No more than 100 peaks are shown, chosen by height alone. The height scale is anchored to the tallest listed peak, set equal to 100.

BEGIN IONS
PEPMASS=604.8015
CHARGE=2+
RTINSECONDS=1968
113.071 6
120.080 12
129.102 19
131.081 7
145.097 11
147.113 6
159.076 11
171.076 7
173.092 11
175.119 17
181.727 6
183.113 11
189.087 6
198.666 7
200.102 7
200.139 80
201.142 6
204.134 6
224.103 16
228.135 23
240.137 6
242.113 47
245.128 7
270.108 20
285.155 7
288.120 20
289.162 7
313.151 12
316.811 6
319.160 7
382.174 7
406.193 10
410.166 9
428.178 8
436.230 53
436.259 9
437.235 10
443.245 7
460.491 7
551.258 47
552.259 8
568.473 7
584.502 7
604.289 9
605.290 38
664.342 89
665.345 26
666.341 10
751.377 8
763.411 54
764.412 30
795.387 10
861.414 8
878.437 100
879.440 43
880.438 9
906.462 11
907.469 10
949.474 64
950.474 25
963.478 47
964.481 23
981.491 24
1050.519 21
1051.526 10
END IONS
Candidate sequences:
#1 ASTADVLDFNR - 0.99
PTMs: none
Formula: C51H81N15O19
Calculated monoisotopic mass: 1207.5833 Da
Precursor mass error: +4.2 ppm
Share of listed intensity explained: 62%
Bonds covered: 9 of 10
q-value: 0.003
Protein match: Uncharacterized protein (Fjoh_0601, A5FMD1)
Position in protein: 333-343
Taxon: Flavobacterium johnsoniae
Order not shown by the fragments: A1-S2
What each peak is:
120.080: imm(F)
131.081: a2
145.097: int TA-CO
159.076: b2
171.076: int ST-H2O
173.092: int TA
175.119: y1
189.087: int ST
242.113: b3-H2O
270.108: int TAD-H2O
288.120: int TAD
289.162: y2
313.151: b4-H2O
428.178: b5-H2O
436.230: y3
437.235: y3 13C
551.258: y4
552.259: y4 13C
664.342: y5
665.345: y5 13C
763.411: y6
764.412: y6 13C
861.414: y7-NH3
878.437: y7
879.440: y7 13C
880.438: y7 13C2
949.474: y8
950.474: y8 13C
1050.519: y9
1051.526: y9 13C

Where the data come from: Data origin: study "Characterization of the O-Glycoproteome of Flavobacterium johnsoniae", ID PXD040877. Sample organism: Flavobacterium johnsoniae UW101. Recorded for this sample: strain: UW101; extract: SDS-PAGE gel bands, trypsin digest. Digestion protease: trypsin. The instrument used was Orbitrap Fusion Lumos.